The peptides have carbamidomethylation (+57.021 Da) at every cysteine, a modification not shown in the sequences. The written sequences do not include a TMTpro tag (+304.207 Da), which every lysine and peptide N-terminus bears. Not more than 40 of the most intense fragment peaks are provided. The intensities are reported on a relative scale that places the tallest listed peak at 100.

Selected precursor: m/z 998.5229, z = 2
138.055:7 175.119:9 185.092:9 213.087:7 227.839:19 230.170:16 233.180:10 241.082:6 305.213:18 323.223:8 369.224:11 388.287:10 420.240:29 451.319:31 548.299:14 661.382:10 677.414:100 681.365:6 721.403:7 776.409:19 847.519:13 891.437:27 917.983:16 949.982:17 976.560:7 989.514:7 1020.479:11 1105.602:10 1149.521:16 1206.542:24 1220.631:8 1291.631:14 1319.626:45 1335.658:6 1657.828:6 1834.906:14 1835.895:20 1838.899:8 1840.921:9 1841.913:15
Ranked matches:
- DQLDDEEGLPEK	99%
Molecular formula: C73[13C]14H140N16[15N]4O32 | Monoisotopic mass: 1995.0294 Da | Backbone bonds with an ion: 10 of 11 | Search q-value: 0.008 | Species: Homo sapiens | Termini: one end was not made by the enzyme
Peak labels: y1 +K = 451.319 | y3 +PE = 677.414 | y5 +GL = 847.519 | y6 +E = 976.560 | y7 +E = 1105.602 | y8 +D = 1220.631 | y9 +D = 1335.658 | b1 +D = 420.240 | b2 +Q = 548.299 | b3 +L = 661.382 | b4 +D = 776.409 | b5 +D = 891.437 | b6 +E = 1020.479 | b7 +E = 1149.521 | b8 +G = 1206.542 | b9 +L = 1319.626 | a9 = 1291.631 | parent-H2O(2+) = 989.514 | cleaved tag = 305.213

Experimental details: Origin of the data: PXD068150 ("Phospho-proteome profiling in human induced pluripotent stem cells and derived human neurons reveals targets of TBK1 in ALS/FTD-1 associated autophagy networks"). This sample is of Homo sapiens origin. Conditions of this sample: method: TMTpro 18-plex, Orbitrap HCD MS2. Protein digestion was performed with trypsin. Ions fragmented via HCD.